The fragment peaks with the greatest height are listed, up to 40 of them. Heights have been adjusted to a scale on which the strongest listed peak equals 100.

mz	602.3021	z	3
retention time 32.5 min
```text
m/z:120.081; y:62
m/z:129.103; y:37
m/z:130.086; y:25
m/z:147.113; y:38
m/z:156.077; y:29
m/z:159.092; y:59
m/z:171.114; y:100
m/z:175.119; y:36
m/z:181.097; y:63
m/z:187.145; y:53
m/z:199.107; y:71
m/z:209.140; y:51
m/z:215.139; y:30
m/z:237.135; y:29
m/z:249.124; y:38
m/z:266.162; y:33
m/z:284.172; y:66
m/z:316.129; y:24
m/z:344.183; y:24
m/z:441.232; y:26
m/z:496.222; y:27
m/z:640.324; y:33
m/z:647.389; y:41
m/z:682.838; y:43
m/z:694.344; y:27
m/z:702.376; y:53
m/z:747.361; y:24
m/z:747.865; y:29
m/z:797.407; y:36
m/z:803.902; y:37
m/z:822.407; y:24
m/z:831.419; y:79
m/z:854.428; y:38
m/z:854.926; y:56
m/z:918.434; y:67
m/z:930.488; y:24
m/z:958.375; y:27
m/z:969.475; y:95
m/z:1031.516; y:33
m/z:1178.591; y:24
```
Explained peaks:
* 120.081 = imm F
* 129.103 = y1-H2O
* 130.086 = y1-NH3
* 147.113 = y1
* 159.092 = imm W
* 171.114 = a2
* 181.097 = b2-H2O
* 187.145 = internal-TL-CO
* 199.107 = b2
* 215.139 = internal-TL
* 266.162 = y2-H2O
* 284.172 = y2
* 316.129 = internal-EW
* 344.183 = internal-TLE
* 441.232 = b4
* 682.838 = y10^2+
* 694.344 = y5
* 747.361 = y11^2+
* 747.865 = y11^2+ isotope
* 803.902 = y12^2+
* 831.419 = y6
* 854.428 = y13^2+
* 854.926 = y13^2+ isotope
* 918.434 = y7
* 1031.516 = y8
* 1178.591 = y9
Rank 1: PTLEWFLSHC(+57.02)HIHK
How sure: 99%
Error: -1.9 ppm; Intensity explained: 68%; Bond coverage: 11 of 13; Protein: cAMP-activated global transcriptional regulator CRP (crp, P0ACK0); Termini: one end was not made by the enzyme; Order taken from the database: C10-I12

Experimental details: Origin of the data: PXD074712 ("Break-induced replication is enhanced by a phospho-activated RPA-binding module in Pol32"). Species in the dataset: Escherichia coli and Saccharomyces cerevisiae. Conditions of this sample: material: recombinant Trx-Pol32 RBM (aa 248-264) fusion protein expressed in E. coli; treatment: in vitro kinase reaction with TAP-tagged Cka2. For digestion, trypsin was used. Precursors were fragmented using HCD; instrument: Orbitrap Exploris 480.